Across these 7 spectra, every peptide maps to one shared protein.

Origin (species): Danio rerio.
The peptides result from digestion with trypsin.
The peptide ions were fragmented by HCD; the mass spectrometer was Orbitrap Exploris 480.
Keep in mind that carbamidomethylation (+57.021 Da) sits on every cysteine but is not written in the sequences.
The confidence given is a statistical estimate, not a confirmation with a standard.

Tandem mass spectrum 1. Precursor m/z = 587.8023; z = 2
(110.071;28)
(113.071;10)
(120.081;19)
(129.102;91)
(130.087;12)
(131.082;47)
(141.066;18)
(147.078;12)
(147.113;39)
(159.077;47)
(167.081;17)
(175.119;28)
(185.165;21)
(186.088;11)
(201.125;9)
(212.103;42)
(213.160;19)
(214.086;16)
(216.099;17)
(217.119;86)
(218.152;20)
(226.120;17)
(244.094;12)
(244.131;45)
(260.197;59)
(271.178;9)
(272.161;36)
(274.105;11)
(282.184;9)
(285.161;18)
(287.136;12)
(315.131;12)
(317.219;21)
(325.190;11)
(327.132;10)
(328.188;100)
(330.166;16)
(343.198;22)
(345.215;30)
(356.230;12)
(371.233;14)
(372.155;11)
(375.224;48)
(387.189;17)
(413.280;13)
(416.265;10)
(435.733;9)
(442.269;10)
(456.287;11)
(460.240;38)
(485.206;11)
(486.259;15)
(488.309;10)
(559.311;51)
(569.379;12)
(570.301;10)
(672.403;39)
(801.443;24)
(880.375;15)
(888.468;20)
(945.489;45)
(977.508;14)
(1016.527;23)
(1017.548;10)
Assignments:
217.119,y2
345.215,y3
460.240,y4
559.311,y5
801.443,y7
888.468,y8
945.489,y9
1016.527,y10
159.077,b2
287.136,b4
328.188,y3-NH3
435.733,y8-H2O^2+
141.066,b2-H2O
212.103,b3-H2O
131.082,a2
185.165,int(LV-CO)
213.160,int(LV)
216.099,int(SAG)
244.131,int(DK)
274.105,int(GSE)
330.166,int(SEL)
343.198,int(VDK)
387.189,int(GSEL)
Putative IDs: {"ASAGSELVDKPT": "firm"}

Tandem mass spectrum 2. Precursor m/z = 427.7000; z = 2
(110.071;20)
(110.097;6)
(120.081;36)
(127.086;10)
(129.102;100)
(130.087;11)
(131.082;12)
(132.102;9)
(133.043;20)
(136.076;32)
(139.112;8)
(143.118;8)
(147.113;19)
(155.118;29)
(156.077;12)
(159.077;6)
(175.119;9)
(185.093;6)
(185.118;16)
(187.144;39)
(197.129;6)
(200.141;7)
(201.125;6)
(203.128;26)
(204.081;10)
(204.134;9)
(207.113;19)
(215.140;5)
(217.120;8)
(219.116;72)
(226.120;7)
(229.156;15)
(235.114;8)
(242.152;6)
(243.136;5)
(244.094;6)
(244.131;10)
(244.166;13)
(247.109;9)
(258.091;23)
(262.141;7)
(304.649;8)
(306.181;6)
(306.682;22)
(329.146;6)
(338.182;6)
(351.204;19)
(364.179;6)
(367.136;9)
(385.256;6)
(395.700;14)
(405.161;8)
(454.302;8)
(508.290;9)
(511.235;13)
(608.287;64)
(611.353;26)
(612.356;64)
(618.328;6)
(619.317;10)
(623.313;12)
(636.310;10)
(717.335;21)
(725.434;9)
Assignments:
147.113,y1
204.134,y2
351.204,y3
511.235,y4
608.287,y5
304.649,y5^2+
247.109,b2
129.102,y1-H2O
130.087,y1-NH3
219.116,a2
395.700,precursor-CH4SO^2+
405.161,int(PCF)
120.081,imm(F)
133.043,imm(C(cam))
Putative IDs: {"M[+15.9949]VPCFGK": "firm"}

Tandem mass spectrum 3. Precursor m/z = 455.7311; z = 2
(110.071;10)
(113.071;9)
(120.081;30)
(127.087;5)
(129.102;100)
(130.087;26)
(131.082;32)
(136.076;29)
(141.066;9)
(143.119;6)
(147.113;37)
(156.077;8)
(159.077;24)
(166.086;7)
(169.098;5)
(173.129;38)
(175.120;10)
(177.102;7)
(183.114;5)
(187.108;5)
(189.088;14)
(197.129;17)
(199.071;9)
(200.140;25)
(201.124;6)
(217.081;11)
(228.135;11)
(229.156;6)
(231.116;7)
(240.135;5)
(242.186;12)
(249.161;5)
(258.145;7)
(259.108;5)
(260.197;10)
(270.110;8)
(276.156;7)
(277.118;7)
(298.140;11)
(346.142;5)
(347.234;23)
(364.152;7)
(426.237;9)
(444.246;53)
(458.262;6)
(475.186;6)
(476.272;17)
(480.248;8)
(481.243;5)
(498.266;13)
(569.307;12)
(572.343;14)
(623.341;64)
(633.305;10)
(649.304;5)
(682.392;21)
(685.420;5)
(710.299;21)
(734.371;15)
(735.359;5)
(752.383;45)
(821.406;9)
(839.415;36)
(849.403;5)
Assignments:
147.113,y1
260.197,y2
476.272,y4
623.341,y5
752.383,y6
839.415,y7
159.077,b2
129.102,y1-H2O
130.087,y1-NH3
242.186,y2-H2O
458.262,y4-H2O
734.371,y6-H2O
735.359,y6-NH3
821.406,y7-H2O
141.066,b2-H2O
270.110,b3-H2O
131.082,a2
346.142,int(SEF-H2O)
364.152,int(SEF)
120.081,imm(F)
Putative IDs: {"ASEFESLK": "firm"}

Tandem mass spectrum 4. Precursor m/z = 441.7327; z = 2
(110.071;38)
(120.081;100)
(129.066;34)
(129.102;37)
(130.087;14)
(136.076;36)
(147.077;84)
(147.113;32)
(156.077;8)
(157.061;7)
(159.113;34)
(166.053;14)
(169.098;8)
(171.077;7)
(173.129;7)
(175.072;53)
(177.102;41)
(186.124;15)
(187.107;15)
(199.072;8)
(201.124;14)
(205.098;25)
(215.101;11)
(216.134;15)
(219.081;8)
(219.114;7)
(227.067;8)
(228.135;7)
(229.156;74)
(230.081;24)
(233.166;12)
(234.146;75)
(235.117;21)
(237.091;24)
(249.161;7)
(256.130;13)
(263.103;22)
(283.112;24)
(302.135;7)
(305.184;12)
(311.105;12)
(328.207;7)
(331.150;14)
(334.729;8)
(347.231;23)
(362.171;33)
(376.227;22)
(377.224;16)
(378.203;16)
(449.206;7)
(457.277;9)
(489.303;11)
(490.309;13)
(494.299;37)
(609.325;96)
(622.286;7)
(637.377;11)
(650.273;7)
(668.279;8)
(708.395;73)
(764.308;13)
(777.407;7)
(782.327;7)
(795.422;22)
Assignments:
147.113,y1
234.146,y2
347.231,y3
494.299,y4
609.325,y5
708.395,y6
795.422,y7
175.072,b2
129.102,y1-H2O
130.087,y1-NH3
216.134,y2-H2O
157.061,b2-H2O
256.130,b3-H2O
147.077,a2
159.113,int(SV-CO)
169.098,int(SV-H2O)
173.129,int(IS-CO)
187.107,int(SV)
201.124,int(IS)
263.103,int(DF)
302.135,int(SVD)
362.171,int(VDF)
449.206,int(SVDF)
120.081,imm(F)
Putative IDs: {"SSVDFISK": "firm"}

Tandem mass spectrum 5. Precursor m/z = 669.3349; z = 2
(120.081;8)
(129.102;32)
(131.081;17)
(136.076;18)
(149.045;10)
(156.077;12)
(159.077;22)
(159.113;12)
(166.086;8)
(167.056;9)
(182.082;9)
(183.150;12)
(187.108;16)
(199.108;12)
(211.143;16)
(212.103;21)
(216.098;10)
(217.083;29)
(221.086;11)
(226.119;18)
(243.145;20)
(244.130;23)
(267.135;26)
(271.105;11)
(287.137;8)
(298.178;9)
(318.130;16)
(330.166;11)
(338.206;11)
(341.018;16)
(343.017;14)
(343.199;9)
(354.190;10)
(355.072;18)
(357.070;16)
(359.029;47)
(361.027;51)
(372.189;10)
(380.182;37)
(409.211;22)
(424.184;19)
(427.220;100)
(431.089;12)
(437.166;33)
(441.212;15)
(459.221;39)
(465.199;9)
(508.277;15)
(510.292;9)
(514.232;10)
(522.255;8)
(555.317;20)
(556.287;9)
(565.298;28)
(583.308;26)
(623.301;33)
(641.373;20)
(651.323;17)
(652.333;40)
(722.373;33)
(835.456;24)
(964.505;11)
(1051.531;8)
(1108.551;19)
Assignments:
182.082,y1
380.182,y3
508.277,y4
623.301,y5
722.373,y6
835.456,y7
964.505,y8
1051.531,y9
1108.551,y10
159.077,b2
287.137,b4
212.103,b3-H2O
131.081,a2
216.098,int(SAG)
330.166,int(SEL)
343.199,int(VDK)
136.076,imm(Y)
Putative IDs: {"ASAGSELVDKPTY": "firm"}

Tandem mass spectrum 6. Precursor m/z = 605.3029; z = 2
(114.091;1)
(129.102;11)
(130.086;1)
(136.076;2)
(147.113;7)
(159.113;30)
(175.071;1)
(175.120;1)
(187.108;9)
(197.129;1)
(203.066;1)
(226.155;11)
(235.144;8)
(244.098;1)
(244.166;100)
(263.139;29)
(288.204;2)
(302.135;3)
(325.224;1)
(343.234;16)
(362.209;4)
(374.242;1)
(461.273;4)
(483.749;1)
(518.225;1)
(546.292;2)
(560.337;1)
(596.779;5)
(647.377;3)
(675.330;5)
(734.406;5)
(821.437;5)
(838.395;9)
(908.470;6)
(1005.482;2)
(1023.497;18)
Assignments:
147.113,y1
374.242,y3
461.273,y4
560.337,y5
647.377,y6
734.406,y7
821.437,y8
908.470,y9
1023.497,y10
187.108,b2
302.135,b3
129.102,y1-H2O
130.086,y1-NH3
1005.482,y10-H2O
159.113,a2
Putative IDs: {"SVDSSSSVSNIK": "firm"}

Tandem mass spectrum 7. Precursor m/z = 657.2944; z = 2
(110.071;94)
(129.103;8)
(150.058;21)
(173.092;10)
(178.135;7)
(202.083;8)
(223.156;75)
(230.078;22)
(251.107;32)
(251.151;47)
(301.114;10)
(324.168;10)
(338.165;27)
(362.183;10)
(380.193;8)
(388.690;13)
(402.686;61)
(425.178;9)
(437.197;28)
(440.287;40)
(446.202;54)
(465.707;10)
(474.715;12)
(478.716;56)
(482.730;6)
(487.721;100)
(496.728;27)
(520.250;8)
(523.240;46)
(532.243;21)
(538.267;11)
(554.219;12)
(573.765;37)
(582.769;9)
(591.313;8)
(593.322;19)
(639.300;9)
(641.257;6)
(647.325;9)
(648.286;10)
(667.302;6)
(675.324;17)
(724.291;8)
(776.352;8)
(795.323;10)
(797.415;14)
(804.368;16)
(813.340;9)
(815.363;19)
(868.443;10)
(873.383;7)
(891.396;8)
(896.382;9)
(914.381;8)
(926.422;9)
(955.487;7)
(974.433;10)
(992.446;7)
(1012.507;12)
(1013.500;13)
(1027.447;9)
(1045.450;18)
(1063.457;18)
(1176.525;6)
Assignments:
150.058,y1
251.107,y2
1176.525,y11
251.151,b2
380.193,b3
538.267,b5
675.324,b6
338.165,b6^2+
804.368,b7
402.686,b7^2+
891.396,b8
446.202,b8^2+
992.446,b9
496.728,b9^2+
532.243,b10^2+
582.769,b11^2+
362.183,b3-H2O
520.250,b5-H2O
873.383,b8-H2O
437.197,b8-H2O^2+
974.433,b9-H2O
487.721,b9-H2O^2+
523.240,b10-H2O^2+
573.765,b11-H2O^2+
223.156,a2
647.325,a6
648.286,precursor-H2O^2+
173.092,int(TA)
425.178,int(EGTH)
110.071,imm(H)
Putative IDs: {"HIEGTHESTATM": "firm"}

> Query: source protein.
Apolipoprotein Bb, tandem duplicate 1 isoform X1 (apobb.1, A0A8M2B7H0).